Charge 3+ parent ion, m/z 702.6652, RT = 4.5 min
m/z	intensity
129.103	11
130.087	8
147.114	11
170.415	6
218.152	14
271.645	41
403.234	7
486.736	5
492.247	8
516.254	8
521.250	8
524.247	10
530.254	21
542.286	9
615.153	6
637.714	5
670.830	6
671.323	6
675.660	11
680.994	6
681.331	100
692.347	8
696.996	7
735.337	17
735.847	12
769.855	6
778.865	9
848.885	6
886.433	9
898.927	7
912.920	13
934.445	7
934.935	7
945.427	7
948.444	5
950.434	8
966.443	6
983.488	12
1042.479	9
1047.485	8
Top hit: RRNDGQASSSPPSESM[Oxidation]GQAK
Est. probability: 0.99
Other possibilities: none close
Theoretical neutral mass: 2104.9556 Da | Bonds covered: 10 of 19 | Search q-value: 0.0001 | Source protein: Protein SLX4IP (SLX4IP, Q5VYV7) | Position in protein: 204-223 | Taxon: Homo sapiens
Marked peaks: y1-18 129.10, y1-17 130.09, y1 147.11, y2 218.15, b4^2 271.65, y4 403.23, b9^2 486.74, y10-64^2 492.25, b10-18^2 521.25, y10^2 524.25, b10^2 530.25, b4 542.29, b13^2 670.83, p-64^3 681.33, p-17^3 697.00, b14^2 735.34, b15-18^2 769.86, b15^2 778.87, y9-64 886.43, y9 950.43, y19-18^2 966.44, y10-64 983.49, b10-17 1042.48, y10 1047.49

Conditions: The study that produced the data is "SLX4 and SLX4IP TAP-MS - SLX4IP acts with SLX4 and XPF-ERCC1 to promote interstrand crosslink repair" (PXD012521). The specimen is from Homo sapiens. Tandem affinity purification–mass spectrometry was used to identify interaction partners of SLX4IP and SLX4 in interstrand crosslink repair. HEK293T cells stably expressed SFB-tagged SLX4IP (C-terminal tag) or SLX4 (N- or C-terminal tag), either untreated or treated with mitomycin C; one purification per condition. Sample conditions: strain: HEK293T; material: cells; genotype: stable expression of C-terminal SFB-tagged SLX4IP; treatment: untreated; extract: tandem affinity purification (streptavidin and S-protein beads). Protease used: trypsin. The fragmentation method was HCD, and the measurements were made on Q Exactive.